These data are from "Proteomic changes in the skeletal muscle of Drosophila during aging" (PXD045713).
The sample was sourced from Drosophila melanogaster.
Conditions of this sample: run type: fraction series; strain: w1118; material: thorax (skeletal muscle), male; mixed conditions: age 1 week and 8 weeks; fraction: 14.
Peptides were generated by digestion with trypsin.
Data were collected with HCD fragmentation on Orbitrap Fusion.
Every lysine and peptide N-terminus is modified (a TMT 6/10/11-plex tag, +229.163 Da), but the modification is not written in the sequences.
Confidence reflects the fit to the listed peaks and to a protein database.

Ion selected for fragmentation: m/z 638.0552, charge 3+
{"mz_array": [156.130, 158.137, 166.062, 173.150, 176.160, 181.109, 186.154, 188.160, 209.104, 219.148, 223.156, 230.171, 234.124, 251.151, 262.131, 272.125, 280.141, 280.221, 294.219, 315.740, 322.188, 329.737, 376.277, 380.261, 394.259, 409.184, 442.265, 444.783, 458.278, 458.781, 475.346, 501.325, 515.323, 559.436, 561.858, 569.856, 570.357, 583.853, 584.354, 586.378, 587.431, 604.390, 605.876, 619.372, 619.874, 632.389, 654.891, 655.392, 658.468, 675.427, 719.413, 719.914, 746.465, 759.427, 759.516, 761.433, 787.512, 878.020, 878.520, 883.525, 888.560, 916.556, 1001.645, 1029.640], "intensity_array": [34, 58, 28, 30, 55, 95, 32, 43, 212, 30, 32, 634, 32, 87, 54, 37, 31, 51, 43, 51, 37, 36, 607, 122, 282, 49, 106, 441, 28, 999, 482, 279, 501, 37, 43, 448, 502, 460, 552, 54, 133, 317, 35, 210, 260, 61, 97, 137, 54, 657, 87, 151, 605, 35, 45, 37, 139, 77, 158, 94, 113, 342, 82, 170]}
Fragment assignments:
  458.781 b4++
  675.427 y4
  230.171 whole tag
  376.277 y1
  746.465 y5
  584.354 b6++ isotope
  515.323 b5++
  475.346 y2
  583.853 b6++
  916.556 b4
  604.390 y3
  394.259 b3++
  619.874 b7++ isotope
  209.104 internal-HA
  619.372 b7++
  1029.640 b5
  719.914 b9++ isotope
  787.512 b3
  655.392 b8++ isotope
  587.431 b1
  888.560 a4
  442.265 y6++
  654.891 b8++
  181.109 internal-HA-CO
  883.525 y6
  719.413 b9++
  251.151 internal-LH
  1001.645 a5
  658.468 b2
  586.378 y3-H2O
  409.184 internal-HAAE
  759.516 a3
  294.219 b1++
  272.125 internal-AAE
  559.436 a1
  322.188 internal-LHA
  329.737 b2++
  223.156 internal-LH-CO
  280.141 internal-HAA
Ranking:
- KAEELHAAEVK 0.99
PTMs: only the fixed ones
Calculated monoisotopic mass: 1911.1398 Da
Precursor error: +2.1 ppm
Matched intensity: 77%
Cleavages seen: 10 of 10
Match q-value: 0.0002
Order taken from the database: none